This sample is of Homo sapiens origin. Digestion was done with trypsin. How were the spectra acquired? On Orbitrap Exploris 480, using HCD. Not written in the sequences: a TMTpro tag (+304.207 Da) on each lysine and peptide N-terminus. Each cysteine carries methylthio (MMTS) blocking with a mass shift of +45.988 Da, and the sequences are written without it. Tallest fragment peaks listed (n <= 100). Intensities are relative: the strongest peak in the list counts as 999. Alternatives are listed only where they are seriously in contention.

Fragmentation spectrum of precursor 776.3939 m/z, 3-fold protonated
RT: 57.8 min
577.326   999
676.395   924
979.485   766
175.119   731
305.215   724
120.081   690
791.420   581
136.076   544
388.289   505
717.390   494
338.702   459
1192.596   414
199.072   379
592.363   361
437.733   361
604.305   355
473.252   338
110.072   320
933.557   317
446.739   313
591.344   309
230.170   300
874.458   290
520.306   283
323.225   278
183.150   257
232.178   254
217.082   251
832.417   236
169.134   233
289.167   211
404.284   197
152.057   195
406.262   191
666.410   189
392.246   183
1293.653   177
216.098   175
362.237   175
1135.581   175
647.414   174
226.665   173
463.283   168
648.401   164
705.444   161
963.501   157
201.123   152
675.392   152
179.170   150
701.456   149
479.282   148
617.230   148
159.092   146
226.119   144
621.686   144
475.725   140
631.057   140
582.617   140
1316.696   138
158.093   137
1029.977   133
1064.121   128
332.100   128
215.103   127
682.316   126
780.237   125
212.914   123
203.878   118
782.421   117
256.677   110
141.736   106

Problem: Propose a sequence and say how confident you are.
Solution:
1) GTGGVDTAATGGVFDISNLDR	99%

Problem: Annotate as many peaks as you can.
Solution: 120.081 -> F immonium; 158.093 -> y1-NH3; 175.119 -> y1; 216.098 -> int(TGG); 305.215 -> cleaved tag; 362.237 -> b1; 463.283 -> b2; 520.306 -> b3; 577.326 -> b4; 604.305 -> y5; 648.401 -> a5; 676.395 -> b5; 717.390 -> y6; 791.420 -> b6; 832.417 -> y7; 874.458 -> b7-H2O; 963.501 -> b8; 979.485 -> y8; 1293.653 -> y12